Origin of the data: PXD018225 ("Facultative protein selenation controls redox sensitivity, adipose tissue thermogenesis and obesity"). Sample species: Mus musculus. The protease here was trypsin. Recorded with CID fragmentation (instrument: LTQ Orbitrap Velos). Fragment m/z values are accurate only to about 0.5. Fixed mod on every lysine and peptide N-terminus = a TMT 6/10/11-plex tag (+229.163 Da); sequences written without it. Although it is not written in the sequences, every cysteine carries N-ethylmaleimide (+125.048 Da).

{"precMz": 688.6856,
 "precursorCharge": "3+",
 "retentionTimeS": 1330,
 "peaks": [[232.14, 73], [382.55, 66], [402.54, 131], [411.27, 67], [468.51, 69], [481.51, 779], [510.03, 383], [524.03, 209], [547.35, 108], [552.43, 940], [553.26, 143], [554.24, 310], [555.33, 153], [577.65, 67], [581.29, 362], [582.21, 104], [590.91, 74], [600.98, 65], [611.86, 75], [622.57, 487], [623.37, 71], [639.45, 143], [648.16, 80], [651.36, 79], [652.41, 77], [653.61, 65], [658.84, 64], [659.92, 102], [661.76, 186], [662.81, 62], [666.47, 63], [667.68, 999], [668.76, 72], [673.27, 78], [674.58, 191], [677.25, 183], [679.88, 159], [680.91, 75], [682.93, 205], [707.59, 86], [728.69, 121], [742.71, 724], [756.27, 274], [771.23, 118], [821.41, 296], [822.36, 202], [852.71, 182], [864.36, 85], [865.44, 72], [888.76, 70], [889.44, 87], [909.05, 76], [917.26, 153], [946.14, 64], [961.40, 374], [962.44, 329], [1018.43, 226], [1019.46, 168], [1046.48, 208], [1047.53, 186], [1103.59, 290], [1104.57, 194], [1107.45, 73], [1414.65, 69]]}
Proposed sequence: GPP[+15.9949]GPP[+15.9949]GPQGPP[+15.9949]GIGYEGR
Confidence: 70%
Precursor neutral mass: 2063.035 Da
Assigned peaks: y(2) 232.14; y(5) 581.29; y(8) 864.36; y(9) 961.40; y(9)(2+) 481.51; y(10) 1018.43; y(10)(2+) 510.03; y(12)(2+) 622.57; y(14)(2+) 707.59; y(15)(2+) 756.27; y(18)(2+) 889.44; b(4) 554.24; b(5) 651.36; b(7) 821.41; b(9) 1046.48; b(10) 1103.59; b(10)(2+) 552.43; b(11)(2+) 600.98; b(14)(2+) 742.71; b(15)(2+) 771.23; b(16)(2+) 852.71; b(17)(2+) 917.26; b(9)(2+) or y(4) 524.03; y(6)-NH3 or b(13)-H2O(2+) 677.25; precursor-H2O(3+) 682.93; b(4) 13C 555.33; y(5) 13C 582.21; b(7) 13C 822.36; y(10) 13C 1019.46; b(10) 13C 1104.57